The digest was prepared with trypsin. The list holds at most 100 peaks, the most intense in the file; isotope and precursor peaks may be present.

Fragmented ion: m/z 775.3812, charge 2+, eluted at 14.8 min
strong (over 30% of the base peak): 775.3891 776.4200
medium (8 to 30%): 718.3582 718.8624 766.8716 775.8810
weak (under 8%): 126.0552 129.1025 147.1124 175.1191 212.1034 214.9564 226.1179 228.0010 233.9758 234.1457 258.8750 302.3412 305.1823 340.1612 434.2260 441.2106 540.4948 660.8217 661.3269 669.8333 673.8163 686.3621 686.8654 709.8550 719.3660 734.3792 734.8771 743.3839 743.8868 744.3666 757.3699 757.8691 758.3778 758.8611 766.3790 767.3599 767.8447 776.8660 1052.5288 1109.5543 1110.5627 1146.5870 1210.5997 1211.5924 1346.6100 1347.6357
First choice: NPQTGETM(ox)KIEASK
Confidence: 0.99
Calculated monoisotopic mass: 1548.7454 Da; Error: +1.6 ppm; Bond coverage: 9 of 13; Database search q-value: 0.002; Order taken from the database: E6-I10
Matched peaks: 147.1124 [y1], 234.1457 [y2], 305.1823 [y3], 434.2260 [y4], 1052.5288 [y9], 1109.5543 [y10], 1210.5997 [y11], 669.8333 [y12^2], 718.3582 [y13^2], 212.1034 [b2], 340.1612 [b3], 441.2106 [b4], 129.1025 [y1-18], 660.8217 [y12-18^2], 661.3269 [y12-17^2], 686.3621 [y13-64^2], 709.8550 [y13-17^2], 743.3839 [parent-64^2], 766.3790 [parent-18^2], 766.8716 [parent-17^2], 226.1179 [int. PQ], 686.8654 [y13-64^2+i], 718.8624 [y13^2+i], 719.3660 [y13^2+2i], 743.8868 [parent-64^2+i], 1110.5627 [y10+i], 1211.5924 [y11+i]